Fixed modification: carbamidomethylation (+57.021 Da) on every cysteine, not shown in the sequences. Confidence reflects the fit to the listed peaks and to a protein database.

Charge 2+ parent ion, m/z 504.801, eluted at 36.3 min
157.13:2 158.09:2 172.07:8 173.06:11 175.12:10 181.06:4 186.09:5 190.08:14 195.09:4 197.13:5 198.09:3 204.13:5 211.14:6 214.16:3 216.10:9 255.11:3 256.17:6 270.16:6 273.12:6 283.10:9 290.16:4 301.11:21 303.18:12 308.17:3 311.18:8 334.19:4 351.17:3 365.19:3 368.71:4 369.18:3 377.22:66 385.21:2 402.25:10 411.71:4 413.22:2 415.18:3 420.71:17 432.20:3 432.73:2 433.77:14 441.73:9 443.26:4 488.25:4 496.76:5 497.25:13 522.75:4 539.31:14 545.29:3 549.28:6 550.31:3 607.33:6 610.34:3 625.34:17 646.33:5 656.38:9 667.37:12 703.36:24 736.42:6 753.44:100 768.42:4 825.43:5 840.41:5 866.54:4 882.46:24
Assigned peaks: 204.13 [y2], 443.26 [y5], 656.38 [y7], 753.44 [y8], 377.22 [y8^2], 433.77 [y9^2], 256.17 [b3], 736.42 [y8-17], 368.71 [y8-17^2], 311.18 [int(PGR)], 550.31 [int(PGRPAA)]
Top candidate: AALPGRPAAGK
Confidence: very strong
Not ruled out: none found
Theoretical neutral mass: 1007.5876 Da
Share of listed intensity explained: 37%
Cleavages seen: 5 of 10
Source protein: peptidoglycan glycosyltransferase (SPO3725, Q5LM39)
Residues: 679-689
Organism: Ruegeria pomeroyi
Further peaks fit a co-eluting peptide: AVHGTLPCR [z=2] - 175.12 [y1], 308.17 [b3], 365.19 [b4], 432.20 [y3], 545.29 [y4], 646.33 [y5], 703.36 [y6], 840.41 [y7]

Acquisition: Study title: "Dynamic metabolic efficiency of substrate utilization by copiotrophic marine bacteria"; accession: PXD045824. Organisms in this study: Alteromonas macleodii and Ruegeria pomeroyi DSS-3. The protein sample was treated with trypsin for digestion. The mass spectrometer was Orbitrap Fusion.